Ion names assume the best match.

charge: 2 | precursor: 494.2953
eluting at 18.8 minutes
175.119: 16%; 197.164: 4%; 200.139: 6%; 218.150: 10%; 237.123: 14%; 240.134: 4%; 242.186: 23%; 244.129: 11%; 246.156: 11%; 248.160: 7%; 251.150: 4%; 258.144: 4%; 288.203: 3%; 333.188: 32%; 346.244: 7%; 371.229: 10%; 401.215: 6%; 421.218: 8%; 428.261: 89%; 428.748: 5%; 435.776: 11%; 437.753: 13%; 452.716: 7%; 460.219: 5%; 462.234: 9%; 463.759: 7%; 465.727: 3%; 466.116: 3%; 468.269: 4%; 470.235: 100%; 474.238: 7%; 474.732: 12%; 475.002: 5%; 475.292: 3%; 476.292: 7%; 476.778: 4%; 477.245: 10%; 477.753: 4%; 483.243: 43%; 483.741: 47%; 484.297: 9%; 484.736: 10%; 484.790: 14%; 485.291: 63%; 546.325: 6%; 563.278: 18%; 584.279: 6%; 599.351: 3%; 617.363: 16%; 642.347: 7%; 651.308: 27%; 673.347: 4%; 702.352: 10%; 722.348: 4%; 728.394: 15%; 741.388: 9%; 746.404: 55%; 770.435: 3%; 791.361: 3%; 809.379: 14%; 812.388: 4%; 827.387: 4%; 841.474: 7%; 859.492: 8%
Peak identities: 218.15 (y2 +AK); 346.24 (y3 +K); 475.29 (y4 +E); 546.33 (y5 +A); 617.36 (y6 +A); 746.40 (y7 +E); 437.75 (y8++ +K); 242.19 (b2 +LK); 371.23 (b3 +E); 642.35 (b6 +AAE); 770.44 (b7 +K); 841.47 (b8 +A); 200.14 (y2-H2O); 599.35 (y6-H2O); 728.39 (y7-H2O); 428.75 (y8-H2O++); 485.29 (p-H2O++)
Match: LKEAAEKAK [confident, 99%]
PTMs: none
Theoretical neutral mass: 986.5760 Da
Cleavages seen: 8 of 8
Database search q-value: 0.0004
Precursor neutral mass: 986.576 Da
Residues whose order the peaks leave open: none

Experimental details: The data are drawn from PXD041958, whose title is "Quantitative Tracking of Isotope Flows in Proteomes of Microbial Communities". Sample details: organism: acid mine drainage microbial community; material: biofilm; time: time point 0; setting: laboratory bioreactor, 40 °C, aerobic. Protease used: trypsin. How were the spectra acquired? On LTQ Orbitrap Velos, using CID.